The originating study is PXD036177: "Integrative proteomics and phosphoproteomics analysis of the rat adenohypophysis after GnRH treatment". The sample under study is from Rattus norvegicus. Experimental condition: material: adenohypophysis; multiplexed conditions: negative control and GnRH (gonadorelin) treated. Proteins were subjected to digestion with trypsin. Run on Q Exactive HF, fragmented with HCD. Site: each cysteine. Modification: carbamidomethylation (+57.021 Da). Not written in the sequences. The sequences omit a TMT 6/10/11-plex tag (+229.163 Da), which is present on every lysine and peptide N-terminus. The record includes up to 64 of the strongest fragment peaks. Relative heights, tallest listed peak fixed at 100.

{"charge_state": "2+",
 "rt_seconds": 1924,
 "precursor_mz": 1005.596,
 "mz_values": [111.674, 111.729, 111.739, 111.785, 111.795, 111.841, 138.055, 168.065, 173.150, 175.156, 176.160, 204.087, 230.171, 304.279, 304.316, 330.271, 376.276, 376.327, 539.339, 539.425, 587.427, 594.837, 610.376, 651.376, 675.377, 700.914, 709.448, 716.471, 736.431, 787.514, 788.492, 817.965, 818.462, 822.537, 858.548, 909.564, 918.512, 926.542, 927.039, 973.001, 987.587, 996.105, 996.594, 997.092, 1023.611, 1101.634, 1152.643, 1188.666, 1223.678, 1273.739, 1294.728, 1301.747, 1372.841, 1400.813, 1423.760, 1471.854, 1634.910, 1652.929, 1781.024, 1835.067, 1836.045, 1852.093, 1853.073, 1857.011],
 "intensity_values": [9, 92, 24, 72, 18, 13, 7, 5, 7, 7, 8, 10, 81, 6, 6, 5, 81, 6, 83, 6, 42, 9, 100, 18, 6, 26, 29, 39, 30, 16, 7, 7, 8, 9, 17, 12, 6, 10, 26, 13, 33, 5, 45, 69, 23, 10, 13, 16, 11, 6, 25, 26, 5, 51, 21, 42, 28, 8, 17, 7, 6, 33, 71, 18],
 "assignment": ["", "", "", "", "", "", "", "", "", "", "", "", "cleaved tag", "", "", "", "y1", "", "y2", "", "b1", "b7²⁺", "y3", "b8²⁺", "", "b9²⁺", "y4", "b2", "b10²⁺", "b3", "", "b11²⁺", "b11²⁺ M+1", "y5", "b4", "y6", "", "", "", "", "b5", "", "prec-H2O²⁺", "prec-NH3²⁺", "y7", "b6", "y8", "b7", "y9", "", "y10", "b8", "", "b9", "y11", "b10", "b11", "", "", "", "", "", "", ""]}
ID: KEAAENSLVAYK
Confidence in the match: near certain
Formula: C82[13C]12H155N18[15N]3O26 | Theoretical neutral mass: 2009.1766 Da | Intensity explained: 65% | From protein: 14-3-3 protein epsilon (Ywhae, P62260) | Residues: 142-153 | Protein's organism: Rattus norvegicus | Stretches of unproven order: none